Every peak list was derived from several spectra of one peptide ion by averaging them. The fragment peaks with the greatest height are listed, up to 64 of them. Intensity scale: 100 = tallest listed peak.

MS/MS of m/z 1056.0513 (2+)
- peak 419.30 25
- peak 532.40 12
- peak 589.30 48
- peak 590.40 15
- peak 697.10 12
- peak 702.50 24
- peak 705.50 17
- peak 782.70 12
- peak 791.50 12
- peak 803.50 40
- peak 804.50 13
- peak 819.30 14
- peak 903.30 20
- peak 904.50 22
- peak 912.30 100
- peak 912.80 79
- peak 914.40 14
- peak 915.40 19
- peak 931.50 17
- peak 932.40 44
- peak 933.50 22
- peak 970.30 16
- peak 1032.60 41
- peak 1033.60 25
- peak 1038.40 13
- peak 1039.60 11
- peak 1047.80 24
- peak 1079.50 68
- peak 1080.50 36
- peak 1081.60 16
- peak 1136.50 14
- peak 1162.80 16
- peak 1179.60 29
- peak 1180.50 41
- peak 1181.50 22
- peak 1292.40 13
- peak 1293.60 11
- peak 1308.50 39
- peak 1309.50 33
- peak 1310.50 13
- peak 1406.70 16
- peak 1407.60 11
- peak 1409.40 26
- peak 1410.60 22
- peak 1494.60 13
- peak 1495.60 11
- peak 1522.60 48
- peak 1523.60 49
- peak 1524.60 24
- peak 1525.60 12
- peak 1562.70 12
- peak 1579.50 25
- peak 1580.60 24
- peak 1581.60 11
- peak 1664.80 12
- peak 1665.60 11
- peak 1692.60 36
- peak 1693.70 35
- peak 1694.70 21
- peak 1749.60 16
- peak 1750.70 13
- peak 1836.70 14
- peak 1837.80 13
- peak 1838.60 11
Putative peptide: [Acetyl]-MDFLRNLFTQTLGLGSQK 0.99
Calculated mass: 2110.0881 Da; Bond coverage: 12 of 17; From protein: NAD-dependent protein deacetylase sirtuin-2 (Sirt2, Q5RJQ4); Location: 1-18; Order not shown by the fragments: M1-D2, F3-R5, G15-S16, Q17-K18
Ions assigned:
419.30: y4
532.40: y5
589.30: y6
702.50: y7
803.50: y8
931.50: y9
1032.60: y10
1179.60: y11
1406.70: y13
912.30: y16++
819.30: b6
932.40: b7
1079.50: b8
1180.50: b9
1308.50: b10
1522.60: b12
1692.60: b14
1836.70: b16
915.40: b7-NH3
904.50: a7
1664.80: a14
705.50: b5 or b11++
914.40: b7-H2O or y9-NH3
1562.70: y14 or b13-NH3
1047.80: precursor-NH3++
590.40: y6 iso1
804.50: y8 iso1
933.50: b7 iso1
1033.60: y10 iso1
1080.50: b8 iso1
1181.50: b9 iso1
1309.50: b10 iso1
1407.60: y13 iso1
1523.60: b12 iso1
1693.70: b14 iso1
1837.80: b16 iso1

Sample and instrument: Source organism: Rattus norvegicus. Fragmentation mode: CID. Fragment masses are of low resolution, good to about 0.5 m/z.